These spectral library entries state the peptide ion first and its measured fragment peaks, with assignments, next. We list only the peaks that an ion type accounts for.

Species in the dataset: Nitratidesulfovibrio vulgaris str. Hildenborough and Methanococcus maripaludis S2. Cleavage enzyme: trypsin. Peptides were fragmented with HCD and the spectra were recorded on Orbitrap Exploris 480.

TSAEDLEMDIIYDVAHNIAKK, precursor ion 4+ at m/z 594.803
102.0551:0.344 [Imm-E] 104.0530:0.410 [Imm-M]
110.0719:0.579 [Imm-H] 129.1025:0.576 [y1-H2O]
130.0867:0.324 [y1-NH3] 136.0762:0.133 [Imm-Y]
147.1131:0.353 [y1] 504.1923:0.310 [b5]
579.8180:0.961 [y10^2+] 589.2809:0.159 [a6]
617.2802:0.286 [b6] 636.3600:1.000 [y11^2+]
692.9031:0.259 [y12^2+] 710.4341:0.187 [y6]
746.3279:0.182 [b7] 750.4119:0.533 [y13^2+]
781.4827:0.137 [y7] 815.9380:0.275 [y14^2+]
992.3939:0.217 [b9] 995.5547:0.207 [y9]
1158.6329:0.262 [y10]
How sure: very strong

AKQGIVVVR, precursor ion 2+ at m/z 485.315
101.0713:0.022 [Imm-Q] 175.1194:0.068 [y1]
182.1289:0.012 [b2-H2O] 183.1127:0.033 [b2-NH3]
200.1399:0.242 [b2] 257.1617:0.026 [y2-NH3]
274.1884:0.035 [y2] 299.1727:0.016 [internal QGI]
310.1877:0.043 [b3-H2O] 311.1753:0.011 [b3-NH3]
328.1988:0.134 [b3] 356.2307:0.012 [y3-NH3]
373.2565:0.075 [y3] 385.2208:0.017 [b4]
441.2849:0.024 [y8-NH3^2+] 449.7965:0.157 [y8^2+]
470.3107:0.011 [a5] 472.3256:0.176 [y4]
476.8026:0.068 [prec-NH3^2+] 498.3025:0.016 [b5]
585.4092:0.072 [y5] 642.4309:0.652 [y6]
753.4641:0.155 [y7-NH3] 770.4902:1.000 [y7]
How sure: very strong

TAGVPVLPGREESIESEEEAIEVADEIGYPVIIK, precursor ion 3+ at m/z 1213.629
129.1026:0.162 [y1-H2O] 130.0867:0.065 [y1-NH3]
147.1135:0.142 [y1] 169.1342:0.110 [internal VP-CO]
173.0928:0.133 [b2] 197.1297:0.176 [internal VP]
230.1146:0.587 [b3] 260.1982:0.221 [y2]
301.1886:0.584 [a4] 310.2141:0.284 [internal PVL]
329.1835:0.409 [b4] 373.2824:0.282 [y3]
525.3055:0.117 [b6] 530.3026:0.070 [b11-H2O^2+]
569.4048:1.000 [y5] 620.3806:0.093 [b7-H2O]
638.3926:0.192 [b7] 732.4699:0.328 [y6]
789.4911:0.738 [y7] 902.5758:0.300 [y8]
940.9652:0.062 [b18^2+] 1005.4939:0.185 [b19^2+]
1031.6206:0.184 [y9] 1032.0138:0.072 [b20-H2O^2+]
1041.0120:0.331 [b20^2+] 1097.5609:0.109 [b21^2+]
1146.6466:0.463 [y10] 1162.0830:0.167 [b22^2+]
1206.6558:0.062 [b12] 1207.6400:0.144 [prec-H2O^3+]
1217.6846:0.666 [y11] 1316.7515:0.342 [y12]
1406.7650:0.103 [b14] 1445.7957:0.435 [y13]
1501.2570:0.098 [y27^2+] 1535.8135:0.088 [b15]
1655.8551:0.269 [y30^2+] 1681.8257:0.067 [b32-NH3^2+]
How sure: very strong